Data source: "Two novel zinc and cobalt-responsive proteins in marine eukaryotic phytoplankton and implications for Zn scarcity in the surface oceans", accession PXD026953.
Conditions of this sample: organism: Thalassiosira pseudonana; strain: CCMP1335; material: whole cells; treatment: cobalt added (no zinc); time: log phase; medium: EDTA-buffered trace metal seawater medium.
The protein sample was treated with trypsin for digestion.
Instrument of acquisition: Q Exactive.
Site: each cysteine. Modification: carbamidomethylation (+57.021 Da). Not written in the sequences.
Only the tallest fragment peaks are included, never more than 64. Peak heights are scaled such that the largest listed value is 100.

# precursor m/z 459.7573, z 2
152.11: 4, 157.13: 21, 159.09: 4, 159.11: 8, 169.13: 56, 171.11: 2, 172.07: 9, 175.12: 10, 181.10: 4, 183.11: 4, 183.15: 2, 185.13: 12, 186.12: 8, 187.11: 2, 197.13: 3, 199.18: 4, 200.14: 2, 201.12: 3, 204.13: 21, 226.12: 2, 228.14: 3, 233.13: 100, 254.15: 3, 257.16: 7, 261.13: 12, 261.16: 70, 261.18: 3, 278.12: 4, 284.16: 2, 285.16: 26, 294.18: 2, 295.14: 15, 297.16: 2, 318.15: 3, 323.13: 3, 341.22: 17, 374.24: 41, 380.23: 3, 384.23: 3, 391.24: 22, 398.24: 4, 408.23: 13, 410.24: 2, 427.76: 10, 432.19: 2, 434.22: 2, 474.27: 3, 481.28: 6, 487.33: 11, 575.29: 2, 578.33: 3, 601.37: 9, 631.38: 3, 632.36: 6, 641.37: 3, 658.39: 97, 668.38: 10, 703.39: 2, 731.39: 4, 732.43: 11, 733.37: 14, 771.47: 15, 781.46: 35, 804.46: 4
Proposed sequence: M[Oxidation]IGNLLGGK (high)
Elemental formula: C39H71N11O12S; Mass error: -0.4 ppm; Bonds covered: 7 of 8; Precursor neutral mass: 917.500 Da; Stretches of unproven order: G8-K9
Annotation:
233.13,a(2)
658.39,y(7)
261.16,y(3)
374.24,y(4)
285.16,internal IGN
204.13,y(2)
341.22,internal NLL
771.47,y(8)
261.13,b(2)
487.33,y(5)
427.76,precursor-CH4SO++
601.37,y(6)
172.07,internal GN
186.12,y(2)-H2O
398.24,internal IGNL
641.37,y(7)-NH3
254.15,b(3)-CH4SO
318.15,b(3)
228.14,internal NL
197.13,b(2)-CH4SO
432.19,b(4)
187.11,y(2)-NH3
200.14,internal NL-CO
171.11,internal IG